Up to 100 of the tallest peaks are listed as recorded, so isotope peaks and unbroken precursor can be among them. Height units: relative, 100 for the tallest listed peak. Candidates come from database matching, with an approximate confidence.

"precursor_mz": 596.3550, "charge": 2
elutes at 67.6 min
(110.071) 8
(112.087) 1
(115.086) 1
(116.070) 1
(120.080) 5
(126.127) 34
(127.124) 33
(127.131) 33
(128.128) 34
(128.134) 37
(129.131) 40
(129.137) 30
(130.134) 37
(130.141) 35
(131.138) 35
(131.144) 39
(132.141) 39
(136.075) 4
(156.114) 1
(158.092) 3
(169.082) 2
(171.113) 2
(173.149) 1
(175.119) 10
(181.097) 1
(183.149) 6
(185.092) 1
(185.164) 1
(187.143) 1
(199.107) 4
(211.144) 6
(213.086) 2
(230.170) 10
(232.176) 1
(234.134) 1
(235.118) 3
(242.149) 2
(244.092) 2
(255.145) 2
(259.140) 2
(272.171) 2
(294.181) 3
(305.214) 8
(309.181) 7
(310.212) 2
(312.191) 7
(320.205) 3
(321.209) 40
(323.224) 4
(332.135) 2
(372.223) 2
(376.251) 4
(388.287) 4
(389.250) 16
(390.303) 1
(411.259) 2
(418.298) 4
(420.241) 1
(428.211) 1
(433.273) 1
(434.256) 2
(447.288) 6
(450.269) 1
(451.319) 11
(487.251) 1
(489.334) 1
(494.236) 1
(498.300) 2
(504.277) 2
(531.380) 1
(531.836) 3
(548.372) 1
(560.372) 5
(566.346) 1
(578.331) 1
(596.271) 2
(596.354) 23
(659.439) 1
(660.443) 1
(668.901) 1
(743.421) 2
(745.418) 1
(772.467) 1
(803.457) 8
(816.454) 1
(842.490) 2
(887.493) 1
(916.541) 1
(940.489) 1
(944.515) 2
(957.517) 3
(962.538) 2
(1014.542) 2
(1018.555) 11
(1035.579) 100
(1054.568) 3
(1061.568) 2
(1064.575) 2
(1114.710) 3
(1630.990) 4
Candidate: (tmtpro)-AALQDLTR
Conf.: 0.99
Mods: a TMTpro tag on the N-terminus | Theoretical neutral mass: 1190.6944 Da | Explained intensity: 61% | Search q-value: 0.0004 | Protein match: DNA-directed RNA polymerase I subunit RPA2 (Polr1b, P70700) | Species: Mus musculus | Order not shown by the fragments: none
Ions assigned: 112.087 is imm(R-NH3); 126.127 is reporter; 127.124 is reporter; 127.131 is reporter; 128.128 is reporter; 128.134 is reporter; 129.131 is reporter; 129.137 is reporter; 130.134 is reporter; 130.141 is reporter; 131.138 is reporter; 131.144 is reporter; 132.141 is reporter; 158.092 is y1-NH3; 175.119 is y1; 259.140 is y2-NH3; 305.214 is intact tag; 372.223 is y3-NH3; 376.251 is b1; 389.250 is y3; 447.288 is b2; 487.251 is y4-NH3; 504.277 is y4; 560.372 is b3; 596.354 is prec²⁺; 745.418 is y6; 803.457 is b5; 816.454 is y7; 916.541 is b6

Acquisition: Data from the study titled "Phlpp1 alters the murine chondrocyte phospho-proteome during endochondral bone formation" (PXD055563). Sample organism: Mus musculus. Recorded for this sample: material: chondrocytes; extract: total protein (unenriched); fraction: 04. Proteins were digested with trypsin. Instrument used: Orbitrap Fusion Lumos.